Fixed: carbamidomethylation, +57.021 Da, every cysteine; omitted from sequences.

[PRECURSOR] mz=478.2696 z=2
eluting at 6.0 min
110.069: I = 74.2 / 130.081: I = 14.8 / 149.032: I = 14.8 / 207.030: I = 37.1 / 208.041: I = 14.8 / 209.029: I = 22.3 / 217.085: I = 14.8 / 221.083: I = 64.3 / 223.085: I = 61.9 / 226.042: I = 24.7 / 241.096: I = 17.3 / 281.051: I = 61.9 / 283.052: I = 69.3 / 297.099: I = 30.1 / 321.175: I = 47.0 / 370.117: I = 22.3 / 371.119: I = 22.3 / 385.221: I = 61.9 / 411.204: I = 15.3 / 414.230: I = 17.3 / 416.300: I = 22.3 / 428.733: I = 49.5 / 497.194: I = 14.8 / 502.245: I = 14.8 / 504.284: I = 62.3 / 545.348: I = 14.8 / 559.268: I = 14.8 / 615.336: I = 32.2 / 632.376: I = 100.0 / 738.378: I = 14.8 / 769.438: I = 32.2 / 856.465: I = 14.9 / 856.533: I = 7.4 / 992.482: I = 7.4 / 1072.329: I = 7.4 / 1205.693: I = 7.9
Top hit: VSHSELRK (99%)
PTMs: none; Elemental formula: C40H70N14O13; Intensity explained: 34%; Bonds covered: 5 of 7; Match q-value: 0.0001; From protein: Phosphoserine phosphatase (PSPH, G1U8Y9); Position in protein: 2-9; Taxon: Oryctolagus cuniculus; Measured neutral mass: 954.525 Da; Residues the ladder does not order: L6-K8
Assignments: {"110.069": "Imm-H", "385.221": "y6²⁺", "411.204": "b4", "416.300": "y3", "428.733": "y7²⁺", "545.348": "y4", "632.376": "y5", "769.438": "y6", "856.465": "y7"}

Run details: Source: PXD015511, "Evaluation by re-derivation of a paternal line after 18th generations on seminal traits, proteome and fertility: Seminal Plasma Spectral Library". Sampled organism(s): Oryctolagus cuniculus. Digest: trypsin. Tandem mass spectra were obtained on TripleTOF 5600.